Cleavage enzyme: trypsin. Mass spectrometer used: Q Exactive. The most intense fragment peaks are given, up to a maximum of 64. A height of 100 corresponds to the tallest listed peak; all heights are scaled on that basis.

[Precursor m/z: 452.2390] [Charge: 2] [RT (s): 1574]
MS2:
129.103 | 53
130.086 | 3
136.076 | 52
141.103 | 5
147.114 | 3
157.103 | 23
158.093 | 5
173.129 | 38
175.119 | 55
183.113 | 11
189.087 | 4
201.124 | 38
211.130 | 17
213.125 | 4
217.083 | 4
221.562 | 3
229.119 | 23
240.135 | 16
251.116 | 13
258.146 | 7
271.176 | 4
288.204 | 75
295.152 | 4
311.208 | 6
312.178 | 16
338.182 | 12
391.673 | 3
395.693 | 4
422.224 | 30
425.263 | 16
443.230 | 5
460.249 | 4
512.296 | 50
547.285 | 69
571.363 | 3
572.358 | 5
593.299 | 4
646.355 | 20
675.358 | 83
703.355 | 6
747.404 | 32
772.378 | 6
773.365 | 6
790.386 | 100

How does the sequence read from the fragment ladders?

Precursor m/z 452.2390, charge 2+, neutral mass 902.463 Da.

y series (read from the C-terminus; start 19.018, water plus a proton):
y1 175.119: +156.101 = R
y2 312.178: +137.059 = H
y3 425.263: +113.085 = L/I
y4 512.296: +87.033 = S
y5 675.358: +163.062 = Y
y6 790.386: +115.028 = D
Difference between MH+ and the last y ion: 113.08 = L/I

We match the spectrum to IDYSLHR, calculated mass 902.461 Da. These steps cannot tell L from I.

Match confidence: 99%
Ions assigned:
136.08: Y immonium
158.09: y1-NH3
175.12: y1
201.12: a2
229.12: b2
295.15: y2-NH3
312.18: y2
338.18: y5 2+
395.69: y6 2+
425.26: y3
443.23: precursor-H2O 2+
512.30: y4
675.36: y5
772.38: y6-H2O
773.37: y6-NH3
790.39: y6
Another precursor seems to contribute: GVTVSGDIR, charge 2, m/z 452.25; its peaks: b3 258.15, y2 288.20, y4 460.25, y5 547.29, y6 646.36, y7 747.40